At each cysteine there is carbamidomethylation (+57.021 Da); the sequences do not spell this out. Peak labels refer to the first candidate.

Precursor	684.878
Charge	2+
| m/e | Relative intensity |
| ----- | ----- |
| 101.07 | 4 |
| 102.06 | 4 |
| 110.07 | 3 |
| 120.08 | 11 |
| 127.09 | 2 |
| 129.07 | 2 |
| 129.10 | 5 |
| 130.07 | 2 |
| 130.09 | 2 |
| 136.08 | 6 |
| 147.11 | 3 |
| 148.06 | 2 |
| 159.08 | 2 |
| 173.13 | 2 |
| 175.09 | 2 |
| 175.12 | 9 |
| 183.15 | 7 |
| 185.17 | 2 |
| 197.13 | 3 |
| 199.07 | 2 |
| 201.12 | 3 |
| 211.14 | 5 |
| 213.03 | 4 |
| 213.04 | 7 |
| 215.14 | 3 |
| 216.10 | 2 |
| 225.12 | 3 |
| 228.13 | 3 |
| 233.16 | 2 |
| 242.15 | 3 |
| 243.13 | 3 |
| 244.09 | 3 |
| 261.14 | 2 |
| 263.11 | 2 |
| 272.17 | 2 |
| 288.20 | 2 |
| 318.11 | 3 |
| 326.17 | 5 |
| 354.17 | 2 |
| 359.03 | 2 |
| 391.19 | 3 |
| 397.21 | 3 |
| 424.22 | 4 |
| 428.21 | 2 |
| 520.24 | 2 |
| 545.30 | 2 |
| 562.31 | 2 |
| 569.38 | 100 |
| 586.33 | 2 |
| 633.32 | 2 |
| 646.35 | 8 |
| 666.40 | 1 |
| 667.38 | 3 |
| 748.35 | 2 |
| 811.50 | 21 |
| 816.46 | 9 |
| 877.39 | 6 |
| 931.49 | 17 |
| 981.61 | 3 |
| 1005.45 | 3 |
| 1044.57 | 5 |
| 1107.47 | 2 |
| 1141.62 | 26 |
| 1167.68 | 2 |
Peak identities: y1 (175.12) | y5 (545.30) | y6 (646.35) | y8 (816.46) | y9 (931.49) | y10 (1044.57) | y11 (1141.62) | b3 (228.13) | y11-H2O^2+ (562.31) | internal LAG (242.15) | internal PLD (326.17) | imm. E (102.06)
Peptide matches:
1. GGLPLDGITELAGR: firm
Elemental formula: C59H101N17O20
Backbone bonds with an ion: 7 of 13
Taxon: Homo sapiens
Measured neutral mass: 1367.741 Da
Order not shown by the fragments: G1-L3, G7-I8, E10-G13

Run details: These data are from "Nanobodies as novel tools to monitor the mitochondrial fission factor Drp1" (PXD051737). The biological material was derived from Homo sapiens. The sample: strain: HEK293; material: cell lysate pull-down (bound fraction); extract: nanotrap immunoprecipitation. Digestion protease: trypsin. These spectra were measured on Q Exactive HF. Fragments with a clear isotope pattern were recalculated as singly charged ions.